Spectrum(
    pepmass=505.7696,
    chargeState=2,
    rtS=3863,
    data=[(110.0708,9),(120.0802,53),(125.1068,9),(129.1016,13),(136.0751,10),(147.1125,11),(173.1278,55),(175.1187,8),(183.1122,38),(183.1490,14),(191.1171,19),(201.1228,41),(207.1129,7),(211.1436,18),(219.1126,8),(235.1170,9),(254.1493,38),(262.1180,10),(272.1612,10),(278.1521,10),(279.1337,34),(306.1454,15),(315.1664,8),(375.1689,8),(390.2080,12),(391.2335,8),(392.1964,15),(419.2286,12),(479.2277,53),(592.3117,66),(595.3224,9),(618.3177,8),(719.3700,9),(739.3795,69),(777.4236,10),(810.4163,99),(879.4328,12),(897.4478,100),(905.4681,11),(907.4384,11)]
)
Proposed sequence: LSAFLSNMK - firm, 99%
Modifications: none
Calculated monoisotopic mass: 1009.5267 Da
Precursor mass error: -2.0 ppm
Intensity explained: 79%
Backbone bonds with an ion: 8 of 8
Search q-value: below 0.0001
Source protein: Fatty-acid amide hydrolase 1 (FAAH, O00519)
Residues: 429-437
Organism: Homo sapiens
Measured neutral mass: 1009.525 Da
Assigned peaks: 120.0802 is imm F | 129.1016 is y1-18 | 147.1125 is y1 | 173.1278 is a2 | 183.1122 is b2-18 | 191.1171 is int(AF-28) | 201.1228 is b2 | 219.1126 is int(AF) | 254.1493 is b3-18 | 272.1612 is b3 | 278.1521 is y2 | 306.1454 is int(SAF) | 315.1664 is int(LSN) | 375.1689 is y3-17 | 391.2335 is a4 | 392.1964 is y3 | 419.2286 is b4 | 479.2277 is y4 | 592.3117 is y5 | 739.3795 is y6 | 810.4163 is y7 | 879.4328 is y8-18 | 897.4478 is y8

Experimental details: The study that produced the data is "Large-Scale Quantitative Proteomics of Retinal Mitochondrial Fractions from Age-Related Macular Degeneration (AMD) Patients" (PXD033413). Species: Homo sapiens. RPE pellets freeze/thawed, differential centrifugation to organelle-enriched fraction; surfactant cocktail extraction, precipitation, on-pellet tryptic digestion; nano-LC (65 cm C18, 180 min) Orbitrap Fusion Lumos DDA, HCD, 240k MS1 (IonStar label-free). Recorded for this sample: material: retinal pigment epithelium, organelle-enriched fraction; clinical group: early AMD (Minnesota Grading System stage 2). Protein cleavage by trypsin. These spectra were measured on Orbitrap Fusion Lumos.